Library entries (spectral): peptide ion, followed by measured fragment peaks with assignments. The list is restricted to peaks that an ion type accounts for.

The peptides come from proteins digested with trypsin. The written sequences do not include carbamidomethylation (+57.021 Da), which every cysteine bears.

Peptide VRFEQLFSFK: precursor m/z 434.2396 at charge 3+
(101.071 627) (immonium Q);
(102.055 421) (immonium E);
(120.081 9999) (b2-NH3^2);
(129.102 3156) (y1-H2O);
(130.086 1755) (y1-NH3);
(147.113 3039) (y1);
(207.112 2032) (int. FS-CO);
(217.097 265) (int. FS-H2O);
(233.164 512) (int. LF-CO);
(235.107 644) (int. FS);
(239.150 2361) (b2-NH3);
(249.123 530) (int. FE-CO);
(256.176 1692) (b2);
(261.159 446) (int. LF);
(276.170 268) (y2-H2O);
(277.117 262) (int. FE);
(294.181 2927) (y2);
(348.191 251) (int. LFS);
(375.250 210) (a3);
(381.212 3293) (y3);
(403.244 630) (b3);
(504.291 1345) (a4);
(510.270 586) (y4-H2O);
(514.277 216) (b4-H2O);
(528.281 4111) (y4);
(532.286 3938) (b4);
(592.807 226) (y9-NH3^2);
(632.350 996) (a5);
(641.364 1256) (y5);
(643.318 219) (b5-NH3);
(660.344 4138) (b5);
(745.434 876) (a6);
(773.428 599) (b6)
Chance of being right: 99%

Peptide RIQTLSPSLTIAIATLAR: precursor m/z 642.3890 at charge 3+
(157.133 1557) (int. IA-CO);
(173.128 3669) (int. LS-CO);
(175.119 2551) (y1);
(185.128 975) (int. IA);
(187.144 1219) (int. TL-CO);
(197.128 791) (int. TL-H2O);
(201.123 2055) (int. LS);
(215.138 928) (int. TL);
(246.156 757) (y2);
(359.240 815) (y3);
(460.287 2741) (y4);
(489.789 544) (b9-H2O^2);
(499.297 628) (b4);
(531.325 4716) (y5);
(540.313 2250) (b10-H2O^2);
(549.319 1671) (b10^2);
(612.382 2282) (b5);
(644.408 6391) (y6);
(681.400 842) (b6-H2O);
(699.413 4309) (b6);
(715.445 9999) (y7);
(828.529 2326) (y8);
(865.486 1777) (b8-H2O);
(883.498 1926) (b8);
(929.579 1865) (y9);
(968.593 876) (a9);
(996.581 1343) (b9);
(1079.621 3423) (b10-H2O);
(1097.628 2322) (b10);
(1281.746 666) (b12)
Chance of being right: 99%

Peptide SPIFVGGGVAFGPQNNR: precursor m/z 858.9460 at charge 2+
(120.081 549) (immonium F);
(157.097 805) (a2);
(175.119 561) (y1);
(183.149 698) (int. PI-CO);
(185.092 1621) (b2);
(211.144 933) (int. PI);
(233.164 286) (int. IF-CO);
(261.159 335) (int. IF);
(280.165 1034) (b3-H2O);
(298.175 3257) (b3);
(358.212 896) (int. PIF);
(403.204 258) (y3);
(417.249 1452) (a4);
(427.233 316) (b4-H2O);
(445.244 2878) (b4);
(457.279 262) (int. PIFV);
(516.317 810) (a5);
(526.296 278) (b5-H2O);
(544.312 1186) (b5);
(628.312 845) (y5);
(668.309 292) (y6-NH3);
(685.336 2467) (y6);
(715.372 292) (b8);
(814.441 338) (b9);
(832.405 1909) (y7);
(903.441 2793) (y8);
(1002.513 701) (y9);
(1059.531 1199) (y10);
(1116.551 2368) (y11);
(1156.546 343) (y12-NH3);
(1173.573 9999) (y12);
(1272.643 3991) (y13);
(1419.710 2839) (y14);
(1532.791 575) (y15)
Chance of being right: 99%